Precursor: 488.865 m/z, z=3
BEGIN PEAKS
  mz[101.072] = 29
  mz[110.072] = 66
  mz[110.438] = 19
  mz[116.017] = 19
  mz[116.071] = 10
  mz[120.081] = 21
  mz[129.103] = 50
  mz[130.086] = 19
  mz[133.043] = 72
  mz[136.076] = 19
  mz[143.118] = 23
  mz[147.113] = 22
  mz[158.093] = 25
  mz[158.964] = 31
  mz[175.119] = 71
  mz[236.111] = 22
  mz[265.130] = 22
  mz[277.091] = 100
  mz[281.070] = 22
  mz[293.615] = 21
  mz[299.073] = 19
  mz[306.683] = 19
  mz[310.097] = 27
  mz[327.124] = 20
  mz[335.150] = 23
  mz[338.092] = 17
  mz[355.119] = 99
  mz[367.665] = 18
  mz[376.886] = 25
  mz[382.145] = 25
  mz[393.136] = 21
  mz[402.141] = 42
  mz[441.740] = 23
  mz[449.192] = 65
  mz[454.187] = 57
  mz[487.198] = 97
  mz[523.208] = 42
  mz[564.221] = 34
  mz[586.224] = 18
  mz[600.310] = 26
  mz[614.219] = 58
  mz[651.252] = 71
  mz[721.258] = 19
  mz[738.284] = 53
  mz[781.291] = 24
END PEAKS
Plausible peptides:
1) [Carbamidomethyl]-C[Carbamidomethyl]HVC[Carbamidomethyl]ISSDNC[Carbamidomethyl]R, about even
2) C[Carbamidomethyl]H[Carbamidomethyl]VC[Carbamidomethyl]ISSDNC[Carbamidomethyl]R, less likely
These differ only in where the modification sits.
Annotated peaks (best match): 110.072 -> imm H, 133.043 -> imm C(cam), 158.093 -> y1-NH3, 175.119 -> y1, 327.124 -> a2, 335.150 -> y2, 355.119 -> b2, 449.192 -> y3, 454.187 -> b3, 564.221 -> y4, 586.224 -> a4, 614.219 -> b4, 651.252 -> y5, 721.258 -> y6-NH3, 738.284 -> y6

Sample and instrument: Sampled organism(s): Rattus norvegicus. Sample conditions: method: nanoLC-MS/MS, data-dependent acquisition, label-free. For digestion, trypsin was used.